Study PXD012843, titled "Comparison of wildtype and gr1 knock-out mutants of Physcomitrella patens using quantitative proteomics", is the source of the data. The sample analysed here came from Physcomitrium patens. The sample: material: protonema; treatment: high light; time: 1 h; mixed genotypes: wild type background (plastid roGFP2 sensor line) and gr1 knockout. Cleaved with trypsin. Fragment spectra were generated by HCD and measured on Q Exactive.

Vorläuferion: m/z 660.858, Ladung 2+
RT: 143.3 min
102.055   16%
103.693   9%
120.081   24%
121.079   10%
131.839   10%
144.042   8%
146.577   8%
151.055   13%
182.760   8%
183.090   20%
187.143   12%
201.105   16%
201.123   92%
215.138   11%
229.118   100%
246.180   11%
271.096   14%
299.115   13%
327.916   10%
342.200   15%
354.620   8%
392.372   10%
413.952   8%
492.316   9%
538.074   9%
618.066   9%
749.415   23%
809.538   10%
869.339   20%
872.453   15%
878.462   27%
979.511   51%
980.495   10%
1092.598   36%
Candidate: VELTEAADFVVK
Confidence in the match: 0.99
Modified residues: none; Backbone bonds with an ion: 6 of 11; Protein match: Single-stranded DNA binding protein Ssb-like OB fold domain-containing protein (LOC112283445, A9TST7); Taxon: Physcomitrium patens; Order not fixed by the main ion series: V1-E2, A6-D8, F9-V10, V11-K12
Peak assignments:
102.06: imm E
120.08: imm F
187.14: int LT-CO
201.12: a2
215.14: int LT
229.12: b2
246.18: y2
342.20: b3
492.32: y4
749.42: y7
878.46: y8
979.51: y9
1092.60: y10